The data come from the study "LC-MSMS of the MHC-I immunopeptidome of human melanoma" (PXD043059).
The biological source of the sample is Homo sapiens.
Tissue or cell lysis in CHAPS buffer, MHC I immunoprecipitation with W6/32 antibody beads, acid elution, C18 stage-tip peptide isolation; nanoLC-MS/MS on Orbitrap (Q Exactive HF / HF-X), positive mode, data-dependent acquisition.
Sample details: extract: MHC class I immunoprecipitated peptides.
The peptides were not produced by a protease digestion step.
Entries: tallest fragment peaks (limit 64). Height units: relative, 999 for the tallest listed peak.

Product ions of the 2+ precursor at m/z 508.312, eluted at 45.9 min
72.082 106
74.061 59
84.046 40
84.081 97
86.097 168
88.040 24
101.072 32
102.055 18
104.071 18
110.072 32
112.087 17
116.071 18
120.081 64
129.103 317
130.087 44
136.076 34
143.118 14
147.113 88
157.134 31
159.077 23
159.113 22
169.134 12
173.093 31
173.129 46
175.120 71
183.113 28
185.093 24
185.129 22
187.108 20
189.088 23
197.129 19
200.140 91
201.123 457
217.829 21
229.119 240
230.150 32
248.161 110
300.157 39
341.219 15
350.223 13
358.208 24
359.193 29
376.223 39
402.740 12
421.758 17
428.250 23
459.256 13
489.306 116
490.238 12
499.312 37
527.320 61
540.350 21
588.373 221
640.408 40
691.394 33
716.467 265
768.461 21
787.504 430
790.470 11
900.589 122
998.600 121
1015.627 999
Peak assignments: 147.11 y(1); 248.16 y(2); 376.22 y(3); 489.31 y(4); 588.37 y(5); 716.47 y(6); 787.50 y(7); 900.59 y(8); 229.12 b(2); 300.16 b(3); 428.25 b(4); 527.32 b(5); 640.41 b(6); 768.46 b(7); 129.10 y(1)-H2O; 130.09 y(1)-NH3; 230.15 y(2)-H2O; 358.21 y(3)-H2O; 359.19 y(3)-NH3; 350.22 y(6)-NH3^2; 88.04 a(1); 201.12 a(2); 499.31 p-H2O^2; 157.13 internal LA-CO; 185.13 internal LA; 200.14 internal AK; 341.22 internal VIQ; 72.08 imm V; 74.06 imm T; 84.05 imm Q-NH3; 84.08 imm K-NH3; 86.10 imm L/I; 101.07 imm Q
First choice: DLAKVIQTK, confident
Molecular formula: C45H82N12O14
Calculated monoisotopic mass: 1014.6073 Da
Share of listed intensity explained: 66%
Bond coverage: 8 of 8
Neutral mass: 1014.609 Da
Stretches of unproven order: none